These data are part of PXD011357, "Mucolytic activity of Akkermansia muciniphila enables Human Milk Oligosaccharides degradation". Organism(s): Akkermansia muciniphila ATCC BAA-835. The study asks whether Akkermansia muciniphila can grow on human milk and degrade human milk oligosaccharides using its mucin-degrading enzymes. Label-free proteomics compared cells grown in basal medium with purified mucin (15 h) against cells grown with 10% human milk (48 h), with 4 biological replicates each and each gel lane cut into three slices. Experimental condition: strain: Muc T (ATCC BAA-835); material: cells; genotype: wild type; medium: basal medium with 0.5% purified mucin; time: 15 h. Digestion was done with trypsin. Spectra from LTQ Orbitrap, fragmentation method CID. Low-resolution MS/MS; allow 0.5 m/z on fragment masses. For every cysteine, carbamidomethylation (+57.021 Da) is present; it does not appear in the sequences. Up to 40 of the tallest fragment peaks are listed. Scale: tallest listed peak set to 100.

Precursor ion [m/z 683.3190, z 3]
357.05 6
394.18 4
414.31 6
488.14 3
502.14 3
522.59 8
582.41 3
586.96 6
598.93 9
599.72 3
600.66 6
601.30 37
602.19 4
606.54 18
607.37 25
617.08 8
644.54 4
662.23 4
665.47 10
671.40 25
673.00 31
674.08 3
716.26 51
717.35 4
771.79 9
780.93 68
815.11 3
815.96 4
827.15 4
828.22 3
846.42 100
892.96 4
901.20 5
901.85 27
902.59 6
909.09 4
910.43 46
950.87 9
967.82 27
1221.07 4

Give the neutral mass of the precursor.
2046.935 Da, where the mass equals 3 times (m/z − 1.00728).

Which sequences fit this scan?
LDQMESGDESEPGGLKEVK
Estimated confidence: probable

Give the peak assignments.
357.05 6 n/a
394.18 4 n/a
414.31 6 y8(2+)
488.14 3 b4
502.14 3 n/a
522.59 8 y10(2+)
582.41 3 n/a
586.96 6 y11(2+)
598.93 9 b5-H2O
599.72 3 n/a
600.66 6 n/a
601.30 37 n/a
602.19 4 n/a
606.54 18 n/a
607.37 25 y17(3+)
617.08 8 b5
644.54 4 y12(2+)
662.23 4 n/a
665.47 10 n/a
671.40 25 n/a
673.00 31 y13(2+)
674.08 3 n/a
716.26 51 y14(2+)
717.35 4 n/a
771.79 9 y15-H2O(2+)
780.93 68 y15(2+)
815.11 3 n/a
815.96 4 n/a
827.15 4 n/a
828.22 3 n/a
846.42 100 y16(2+)
892.96 4 n/a
901.20 5 n/a
901.85 27 b17(2+)
902.59 6 n/a
909.09 4 n/a
910.43 46 y17(2+)
950.87 9 n/a
967.82 27 y18(2+)
1221.07 4 n/a

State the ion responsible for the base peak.
The ion y16(2+) gives the peak at m/z 846.42; it corresponds to the last 16 residues (MESGDESEPGGLKEVK), charge 2+.

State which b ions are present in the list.
b4, b5 and b17.